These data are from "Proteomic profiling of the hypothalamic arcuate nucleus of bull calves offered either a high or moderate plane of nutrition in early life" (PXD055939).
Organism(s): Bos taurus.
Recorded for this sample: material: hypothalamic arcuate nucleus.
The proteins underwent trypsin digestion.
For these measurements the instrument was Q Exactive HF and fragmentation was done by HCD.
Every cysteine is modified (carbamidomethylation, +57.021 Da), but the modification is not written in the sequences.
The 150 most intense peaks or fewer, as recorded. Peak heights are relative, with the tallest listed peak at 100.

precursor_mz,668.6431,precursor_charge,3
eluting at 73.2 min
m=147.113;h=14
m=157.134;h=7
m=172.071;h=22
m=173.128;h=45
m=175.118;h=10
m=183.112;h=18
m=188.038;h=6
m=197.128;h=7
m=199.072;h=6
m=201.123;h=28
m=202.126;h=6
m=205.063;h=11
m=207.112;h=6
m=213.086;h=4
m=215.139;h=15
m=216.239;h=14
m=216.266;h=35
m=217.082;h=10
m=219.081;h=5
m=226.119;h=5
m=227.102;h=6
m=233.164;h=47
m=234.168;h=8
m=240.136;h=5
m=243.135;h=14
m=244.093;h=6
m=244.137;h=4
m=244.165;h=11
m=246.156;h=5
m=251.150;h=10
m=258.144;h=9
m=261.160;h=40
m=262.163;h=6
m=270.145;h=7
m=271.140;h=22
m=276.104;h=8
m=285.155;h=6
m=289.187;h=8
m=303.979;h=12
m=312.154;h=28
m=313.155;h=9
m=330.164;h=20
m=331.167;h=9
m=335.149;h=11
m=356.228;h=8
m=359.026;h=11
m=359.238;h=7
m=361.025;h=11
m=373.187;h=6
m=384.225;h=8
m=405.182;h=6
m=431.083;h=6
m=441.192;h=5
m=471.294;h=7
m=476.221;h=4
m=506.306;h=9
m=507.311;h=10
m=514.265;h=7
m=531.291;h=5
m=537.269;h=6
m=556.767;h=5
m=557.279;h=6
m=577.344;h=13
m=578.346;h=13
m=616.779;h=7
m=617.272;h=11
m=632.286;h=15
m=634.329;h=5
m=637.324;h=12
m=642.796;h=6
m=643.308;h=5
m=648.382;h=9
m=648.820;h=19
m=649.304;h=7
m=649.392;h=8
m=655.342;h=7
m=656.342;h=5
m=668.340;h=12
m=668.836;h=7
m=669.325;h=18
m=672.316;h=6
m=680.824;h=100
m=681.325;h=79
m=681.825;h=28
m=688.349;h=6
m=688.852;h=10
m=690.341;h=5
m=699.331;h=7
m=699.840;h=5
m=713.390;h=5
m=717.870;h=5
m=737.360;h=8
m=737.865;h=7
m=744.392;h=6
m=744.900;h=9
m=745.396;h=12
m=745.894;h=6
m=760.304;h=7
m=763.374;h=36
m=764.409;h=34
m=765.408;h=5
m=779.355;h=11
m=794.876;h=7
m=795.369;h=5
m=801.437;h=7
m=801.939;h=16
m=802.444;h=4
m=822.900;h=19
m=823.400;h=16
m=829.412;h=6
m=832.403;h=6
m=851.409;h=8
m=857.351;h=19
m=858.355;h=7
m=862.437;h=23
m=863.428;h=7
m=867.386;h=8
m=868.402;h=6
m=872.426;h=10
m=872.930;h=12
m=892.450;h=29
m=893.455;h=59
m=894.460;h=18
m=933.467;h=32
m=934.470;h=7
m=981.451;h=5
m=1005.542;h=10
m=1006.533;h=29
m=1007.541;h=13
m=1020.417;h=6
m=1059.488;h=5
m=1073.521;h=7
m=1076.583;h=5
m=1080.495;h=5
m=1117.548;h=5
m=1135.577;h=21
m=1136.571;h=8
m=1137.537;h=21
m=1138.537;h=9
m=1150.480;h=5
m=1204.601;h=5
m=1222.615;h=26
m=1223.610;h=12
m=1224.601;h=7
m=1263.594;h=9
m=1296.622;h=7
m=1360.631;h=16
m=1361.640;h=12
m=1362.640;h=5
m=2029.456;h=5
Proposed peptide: GNVFLTSHQYPFYDCR [high, 90%]
Formula: C91H126N24O26S | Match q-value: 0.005 | Neutral mass: 2002.907 Da | Order taken from the database: G1-N2, F4-L5, T6-Q9, F12-D14
Peak identities: 172.071: b2, 175.118: y1, 217.082: y3-NH3 2+, 271.140: b3, 335.149: y2, 514.265: b5-NH3, 531.291: b5, 760.304: y5, 857.351: y6, 858.355: y6 13C, 867.386: y13 2+, 1020.417: y7
Looks chimeric with: ISEIEDAAFLAR [z=2] - 201.123: b2, 246.156: y2, 330.164: b3, 359.238: y3, 506.306: y4, 577.344: y5, 648.382: y6, 892.450: y8